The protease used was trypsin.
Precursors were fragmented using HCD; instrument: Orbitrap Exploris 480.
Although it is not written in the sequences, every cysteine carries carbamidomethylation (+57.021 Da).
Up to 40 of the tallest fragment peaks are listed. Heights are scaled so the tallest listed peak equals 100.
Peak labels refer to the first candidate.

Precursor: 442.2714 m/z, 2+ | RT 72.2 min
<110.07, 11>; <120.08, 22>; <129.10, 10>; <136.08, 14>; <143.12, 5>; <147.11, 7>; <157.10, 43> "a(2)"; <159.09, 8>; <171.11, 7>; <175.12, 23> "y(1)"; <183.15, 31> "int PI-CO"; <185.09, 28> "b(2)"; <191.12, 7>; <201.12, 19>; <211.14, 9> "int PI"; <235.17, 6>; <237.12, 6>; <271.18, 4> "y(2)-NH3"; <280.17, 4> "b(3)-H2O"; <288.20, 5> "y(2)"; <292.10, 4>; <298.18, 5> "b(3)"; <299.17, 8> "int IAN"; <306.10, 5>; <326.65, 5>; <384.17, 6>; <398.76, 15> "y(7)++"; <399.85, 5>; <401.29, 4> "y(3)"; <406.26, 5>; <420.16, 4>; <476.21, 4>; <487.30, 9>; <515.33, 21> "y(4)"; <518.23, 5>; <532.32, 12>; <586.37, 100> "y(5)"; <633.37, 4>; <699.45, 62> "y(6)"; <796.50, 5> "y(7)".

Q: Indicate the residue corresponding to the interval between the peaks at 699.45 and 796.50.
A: The gap is 97.05, which matches proline (P), residue mass 97.05.

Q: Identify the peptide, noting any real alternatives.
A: SPIANLIR (99%)